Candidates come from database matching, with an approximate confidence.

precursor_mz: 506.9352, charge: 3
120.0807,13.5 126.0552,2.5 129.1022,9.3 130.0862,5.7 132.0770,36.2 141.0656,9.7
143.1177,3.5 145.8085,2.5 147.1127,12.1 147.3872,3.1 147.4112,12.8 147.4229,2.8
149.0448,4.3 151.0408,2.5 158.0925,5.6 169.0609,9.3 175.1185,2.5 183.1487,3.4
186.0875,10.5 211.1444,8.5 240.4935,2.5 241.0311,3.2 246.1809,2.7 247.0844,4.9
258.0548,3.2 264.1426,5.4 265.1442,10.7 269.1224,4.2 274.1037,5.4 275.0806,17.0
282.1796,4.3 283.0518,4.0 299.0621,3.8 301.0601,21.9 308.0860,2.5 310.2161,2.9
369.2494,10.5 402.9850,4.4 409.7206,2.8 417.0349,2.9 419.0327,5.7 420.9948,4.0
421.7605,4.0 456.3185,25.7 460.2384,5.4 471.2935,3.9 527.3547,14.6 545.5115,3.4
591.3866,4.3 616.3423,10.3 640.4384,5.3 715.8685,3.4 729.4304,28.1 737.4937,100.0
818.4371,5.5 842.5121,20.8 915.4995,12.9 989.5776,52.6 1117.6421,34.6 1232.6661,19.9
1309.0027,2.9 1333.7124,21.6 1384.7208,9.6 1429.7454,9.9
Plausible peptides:
1. ANTDGAFLIRPSEK, probability 99%
Elemental formula: C66H107N19O22 | Monoisotopic mass: 1517.7838 Da | Share of listed intensity explained: 42% | Backbone bonds with an ion: 9 of 13 | Source protein: 1-phosphatidylinositol 4,5-bisphosphate phosphodiesterase gamma (LOC113505041, A0A7E5WSW5) | Organism: Trichoplusia ni | Order not shown by the fragments: A1-N2, G5-A6, P11-E13
Peak assignments:
m/z 989.5776: y8
m/z 1117.6421: y10
m/z 729.4304: y6
m/z 1333.7124: y12
m/z 842.5121: y7
m/z 1232.6661: y11
m/z 120.0807: imm F
m/z 147.1127: y1
m/z 186.0875: b2
m/z 616.3423: y5
m/z 1429.7454: y13-H2O
m/z 169.0609: b2-NH3
m/z 129.1022: y1-H2O
m/z 130.0862: y1-NH3
m/z 158.0925: a2
m/z 274.1037: internal TDG
m/z 460.2384: y4
m/z 269.1224: b3-H2O
m/z 421.7605: y7²⁺
m/z 715.8685: y13-NH3²⁺

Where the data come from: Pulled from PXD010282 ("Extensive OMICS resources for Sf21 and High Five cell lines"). Species listed for the study: Spodoptera frugiperda and Trichoplusia ni. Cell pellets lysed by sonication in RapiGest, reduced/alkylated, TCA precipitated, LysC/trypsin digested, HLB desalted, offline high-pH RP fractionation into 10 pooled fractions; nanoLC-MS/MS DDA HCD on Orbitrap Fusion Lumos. The sample: strain: High Five; material: cells; extract: tryptic peptides, high pH reversed-phase prefractionated; method: MaxQuant Andromeda peak list, HCD FTMS. Proteolysis: trypsin. Fragments with a clear isotope pattern were recalculated as singly charged ions.